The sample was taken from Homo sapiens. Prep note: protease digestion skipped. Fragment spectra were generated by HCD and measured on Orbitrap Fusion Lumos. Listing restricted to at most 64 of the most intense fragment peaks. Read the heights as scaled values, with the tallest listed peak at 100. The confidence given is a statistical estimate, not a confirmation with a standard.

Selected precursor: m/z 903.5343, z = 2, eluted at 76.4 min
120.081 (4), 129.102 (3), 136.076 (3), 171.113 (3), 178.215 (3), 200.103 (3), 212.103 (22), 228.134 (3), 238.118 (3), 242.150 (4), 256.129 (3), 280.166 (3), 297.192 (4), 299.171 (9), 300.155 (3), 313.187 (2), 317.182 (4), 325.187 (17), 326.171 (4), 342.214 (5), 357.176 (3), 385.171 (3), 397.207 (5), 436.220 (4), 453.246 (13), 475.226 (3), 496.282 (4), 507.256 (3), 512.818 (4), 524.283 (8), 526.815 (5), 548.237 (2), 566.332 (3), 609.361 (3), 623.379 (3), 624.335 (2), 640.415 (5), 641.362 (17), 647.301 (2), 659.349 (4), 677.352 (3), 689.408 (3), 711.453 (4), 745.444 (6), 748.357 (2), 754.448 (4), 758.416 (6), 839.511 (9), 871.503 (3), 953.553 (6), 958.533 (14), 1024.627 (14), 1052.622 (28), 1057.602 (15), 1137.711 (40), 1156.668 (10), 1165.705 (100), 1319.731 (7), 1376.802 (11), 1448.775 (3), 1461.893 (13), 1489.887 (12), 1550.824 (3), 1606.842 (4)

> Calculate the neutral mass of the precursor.
The calculation (m/z − 1.00728) × 2 returns 1805.054 Da.

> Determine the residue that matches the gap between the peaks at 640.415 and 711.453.
The residue mass of alanine (A) is 71.037, which matches the gap of 71.038.

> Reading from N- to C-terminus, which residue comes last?
Valine, written V.

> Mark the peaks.
b2+ = 171.113, AQ internal = 200.103, PN internal = 212.103, NI internal = 228.134, IQ internal = 242.150, y3-H2O+ = 299.171, y3-NH3+ = 300.155, IAQ internal = 313.187, y3+ = 317.182, LPN internal = 325.187, PNIQ internal = 453.246, PNIQA internal = 524.283, b11++ = 526.815, y6-NH3+ = 624.335, b6+ = 640.415, y6+ = 641.362, b7+ = 711.453, b15++ = 745.444, y7+ = 754.448, b8+ = 839.511, b10+ = 953.553, a11+ = 1024.627, b11+ = 1052.622, a12+ = 1137.711, b12+ = 1165.705, b14+ = 1376.802, a15+ = 1461.893, b15+ = 1489.887

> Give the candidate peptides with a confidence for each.
LGRVTIAQGGVLPNIQAV
Posterior probability: 0.99
Further peaks fit a co-eluting peptide: TPGTEYVVSIVALNGRE, 2+, precursor 902.98. Ions: b3+ = 256.129, b4+ = 357.176, y4+ = 475.226, y6+ = 659.349, b7+ = 748.357, y7+ = 758.416, y8+ = 871.503, y9+ = 958.533, y10+ = 1057.602, y11+ = 1156.668, y12+ = 1319.731, y13+ = 1448.775, y15+ = 1606.842